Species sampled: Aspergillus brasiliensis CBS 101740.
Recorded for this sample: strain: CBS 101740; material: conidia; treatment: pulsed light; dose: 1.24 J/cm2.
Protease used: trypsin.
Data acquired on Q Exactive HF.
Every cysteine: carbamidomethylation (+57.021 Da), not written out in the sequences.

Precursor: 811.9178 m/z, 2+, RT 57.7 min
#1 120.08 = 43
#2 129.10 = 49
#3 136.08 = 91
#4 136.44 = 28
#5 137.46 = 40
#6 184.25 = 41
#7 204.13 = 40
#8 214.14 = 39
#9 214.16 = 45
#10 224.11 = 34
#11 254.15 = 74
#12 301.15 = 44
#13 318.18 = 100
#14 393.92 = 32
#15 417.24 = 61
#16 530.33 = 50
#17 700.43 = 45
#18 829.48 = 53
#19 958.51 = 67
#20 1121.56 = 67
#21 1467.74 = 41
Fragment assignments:
y1-H2O: 129.10
immonium Y: 136.08
y2: 204.13
b3-H2O: 254.15
y3-NH3: 301.15
y3: 318.18
y4: 417.24
y5: 530.33
y7: 700.43
y8: 829.48
y9: 958.51
Proposed sequence: GTIETYEEGLIVNGK
Probability correct: 99%
Also possible: none
Molecular formula: C71H115N17O26; Monoisotopic mass: 1621.8199 Da; Explained intensity: 62%; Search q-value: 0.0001; Protein: Glyceraldehyde-3-phosphate dehydrogenase (ASPBRDRAFT_196232, A0A1L9UKG1); Protein's organism: Aspergillus brasiliensis; Order taken from the database: G1-Y6, G9-L10, G14-K15